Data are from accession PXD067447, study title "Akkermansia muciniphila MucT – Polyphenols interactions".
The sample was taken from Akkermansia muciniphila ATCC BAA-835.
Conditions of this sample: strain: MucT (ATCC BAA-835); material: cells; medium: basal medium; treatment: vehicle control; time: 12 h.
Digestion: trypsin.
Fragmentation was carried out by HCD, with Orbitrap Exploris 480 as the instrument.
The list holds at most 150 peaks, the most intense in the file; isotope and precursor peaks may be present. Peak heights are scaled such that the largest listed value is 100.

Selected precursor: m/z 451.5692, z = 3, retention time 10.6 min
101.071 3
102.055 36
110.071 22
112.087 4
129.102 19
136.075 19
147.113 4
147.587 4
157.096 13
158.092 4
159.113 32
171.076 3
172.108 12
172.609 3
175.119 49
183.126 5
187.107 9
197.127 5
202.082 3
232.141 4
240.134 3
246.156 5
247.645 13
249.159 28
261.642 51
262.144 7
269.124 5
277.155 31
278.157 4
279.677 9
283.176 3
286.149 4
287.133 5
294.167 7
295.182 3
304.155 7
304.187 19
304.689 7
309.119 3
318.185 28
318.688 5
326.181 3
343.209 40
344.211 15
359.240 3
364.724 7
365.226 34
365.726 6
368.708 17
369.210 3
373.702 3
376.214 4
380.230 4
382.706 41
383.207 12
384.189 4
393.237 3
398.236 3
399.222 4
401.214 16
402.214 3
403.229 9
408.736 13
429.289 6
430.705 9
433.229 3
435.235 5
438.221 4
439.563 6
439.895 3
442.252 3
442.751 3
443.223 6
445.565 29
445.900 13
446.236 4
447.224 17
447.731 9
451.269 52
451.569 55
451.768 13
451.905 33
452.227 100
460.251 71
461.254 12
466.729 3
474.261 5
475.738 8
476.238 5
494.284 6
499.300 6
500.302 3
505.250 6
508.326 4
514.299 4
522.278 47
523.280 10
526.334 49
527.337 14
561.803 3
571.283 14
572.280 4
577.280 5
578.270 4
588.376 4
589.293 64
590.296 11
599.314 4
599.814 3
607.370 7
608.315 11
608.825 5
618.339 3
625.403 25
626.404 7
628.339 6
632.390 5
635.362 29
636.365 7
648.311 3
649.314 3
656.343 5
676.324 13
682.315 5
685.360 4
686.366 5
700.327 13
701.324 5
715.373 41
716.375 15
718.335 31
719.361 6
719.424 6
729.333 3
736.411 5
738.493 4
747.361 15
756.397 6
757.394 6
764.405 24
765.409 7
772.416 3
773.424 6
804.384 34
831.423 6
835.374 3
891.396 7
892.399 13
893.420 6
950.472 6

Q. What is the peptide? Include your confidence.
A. HRVELEEGVER
Certainty: 99%
Lower-ranked matches: none in contention

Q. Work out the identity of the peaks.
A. 102.055 = Imm-E, 110.071 = Imm-H, 112.087 = Imm-R-NH3, 129.102 = int. GV-CO, 147.587 = b2++, 157.096 = int. GV, 158.092 = y1-NH3, 175.119 = y1, 261.642 = b4++, 262.144 = b4++ 13C, 286.149 = y2-H2O, 287.133 = y2-NH3, 294.167 = b2, 318.185 = b5++, 318.688 = b5++ 13C, 373.702 = b6-H2O++, 382.706 = b6++, 383.207 = b6++ 13C, 393.237 = b3, 403.229 = y3, 438.221 = b7-H2O++, 443.223 = y4-NH3, 445.565 = precursor-H2O+++, 445.900 = precursor-H2O+++ 13C, 446.236 = precursor-H2O+++ 13C2, 447.224 = b7++, 451.569 = precursor+++, 451.905 = precursor+++ 13C, 460.251 = y4, 461.254 = y4 13C, 466.729 = b8-H2O++, 475.738 = b8++, 476.238 = b8++ 13C, 494.284 = a4, 505.250 = b4-NH3, 522.278 = b4, 523.280 = b4 13C, 571.283 = y5-H2O, 589.293 = y5, 590.296 = y5 13C, 599.314 = y10-H2O++, 599.814 = y10-H2O++ 13C, 607.370 = a5, 608.315 = y10++, 618.339 = b5-NH3, 635.362 = b5, 636.365 = b5 13C, 700.327 = y6-H2O, 718.335 = y6, 736.411 = a6, 764.405 = b6, 765.409 = b6 13C, 831.423 = y7, 950.472 = b8

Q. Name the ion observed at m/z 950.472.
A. The peak at m/z 950.472 is assigned to b8, which represents the first 8 residues (HRVELEEG), charge 1+.